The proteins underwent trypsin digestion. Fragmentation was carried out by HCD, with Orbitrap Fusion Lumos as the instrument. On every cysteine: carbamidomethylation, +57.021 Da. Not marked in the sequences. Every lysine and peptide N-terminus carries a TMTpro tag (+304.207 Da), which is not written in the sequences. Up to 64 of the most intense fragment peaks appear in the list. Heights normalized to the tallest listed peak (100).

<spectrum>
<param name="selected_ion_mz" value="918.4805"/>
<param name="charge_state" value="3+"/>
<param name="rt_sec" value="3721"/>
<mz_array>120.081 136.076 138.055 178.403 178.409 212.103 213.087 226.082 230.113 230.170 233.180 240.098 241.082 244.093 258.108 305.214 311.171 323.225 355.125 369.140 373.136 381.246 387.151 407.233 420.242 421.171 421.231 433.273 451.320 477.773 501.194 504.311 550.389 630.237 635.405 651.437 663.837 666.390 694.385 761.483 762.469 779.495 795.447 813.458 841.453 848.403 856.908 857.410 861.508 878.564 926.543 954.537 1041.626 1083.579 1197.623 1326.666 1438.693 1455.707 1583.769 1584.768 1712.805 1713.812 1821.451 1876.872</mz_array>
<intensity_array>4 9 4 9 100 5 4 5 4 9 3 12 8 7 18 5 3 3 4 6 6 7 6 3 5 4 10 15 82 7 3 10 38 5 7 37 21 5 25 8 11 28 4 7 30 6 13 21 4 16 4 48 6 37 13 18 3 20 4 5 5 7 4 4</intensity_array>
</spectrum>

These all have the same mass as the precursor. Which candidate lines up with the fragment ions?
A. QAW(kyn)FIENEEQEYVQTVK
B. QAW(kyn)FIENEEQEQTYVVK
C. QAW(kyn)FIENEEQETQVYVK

The answer is A. Matched ions (b and y): 17 for A, 14 for B and 14 for C.

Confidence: 90%
Peak labels: {"Imm-F": 120.081, "Imm-Y": 136.076, "QT-H2O internal": 212.103, "EN-H2O internal": 226.082, "QT internal": 230.113, "EQ-H2O internal": 240.098, "EN internal": 244.093, "EQ internal": 258.108, "tag ion": 305.214, "ENE-H2O internal": 355.125, "EEQ-H2O internal": 369.140, "ENE internal": 373.136, "y(4)-H2O++": 381.246, "EEQ internal": 387.151, "QEY internal": 421.171, "b(1)": 433.273, "y(1)": 451.320, "NEEQ internal": 501.194, "b(2)": 504.311, "y(2)": 550.389, "y(3)": 651.437, "a(3)": 666.390, "b(3)": 694.385, "y(4)-H2O": 761.483, "y(4)-NH3": 762.469, "y(4)": 779.495, "a(4)": 813.458, "b(4)": 841.453, "y(5)": 878.564, "a(5)": 926.543, "b(5)": 954.537, "y(6)": 1041.626, "b(6)": 1083.579, "b(7)": 1197.623, "b(8)": 1326.666, "b(9)-NH3": 1438.693, "b(9)": 1455.707, "b(10)": 1583.769, "b(10) isotope": 1584.768, "b(11)": 1712.805, "b(11) isotope": 1713.812}